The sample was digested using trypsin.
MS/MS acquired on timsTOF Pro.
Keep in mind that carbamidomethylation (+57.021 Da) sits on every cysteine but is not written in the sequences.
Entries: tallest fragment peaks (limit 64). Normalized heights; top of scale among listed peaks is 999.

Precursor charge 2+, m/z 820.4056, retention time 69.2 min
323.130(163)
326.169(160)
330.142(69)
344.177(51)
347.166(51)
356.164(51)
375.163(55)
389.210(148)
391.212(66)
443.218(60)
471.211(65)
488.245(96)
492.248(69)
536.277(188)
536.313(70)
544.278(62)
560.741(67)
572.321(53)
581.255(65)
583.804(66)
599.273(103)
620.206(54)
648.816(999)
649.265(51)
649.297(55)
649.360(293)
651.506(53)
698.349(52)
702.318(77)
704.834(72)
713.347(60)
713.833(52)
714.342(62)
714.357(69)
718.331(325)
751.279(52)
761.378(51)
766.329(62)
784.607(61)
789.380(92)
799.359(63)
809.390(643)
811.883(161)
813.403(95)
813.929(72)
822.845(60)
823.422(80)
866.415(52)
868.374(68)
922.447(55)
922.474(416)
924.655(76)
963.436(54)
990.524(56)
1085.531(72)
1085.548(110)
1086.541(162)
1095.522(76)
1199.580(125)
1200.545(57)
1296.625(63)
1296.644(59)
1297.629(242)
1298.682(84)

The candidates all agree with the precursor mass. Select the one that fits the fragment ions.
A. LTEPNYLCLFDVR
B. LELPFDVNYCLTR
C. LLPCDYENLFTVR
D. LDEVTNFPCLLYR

Option: A; peptide: LTEPNYLCLFDVR. Counting the matched b and y ions gives 12 for A, 0 for B, 0 for C and 0 for D.

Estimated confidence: high
Peak labels: 326.17 b(3)-H2O, 344.18 b(3), 375.16 internal PNY, 389.21 y(3), 488.25 internal PNYL, 536.28 y(4), 648.82 y(10)++, 649.36 y(5), 704.83 y(11)-NH3++, 713.35 y(11)++, 718.33 b(6), 809.39 y(6), 811.88 precursor-NH3++, 813.40 b(7)-H2O, 922.47 y(7), 1085.55 y(8), 1199.58 y(9), 1296.64 y(10)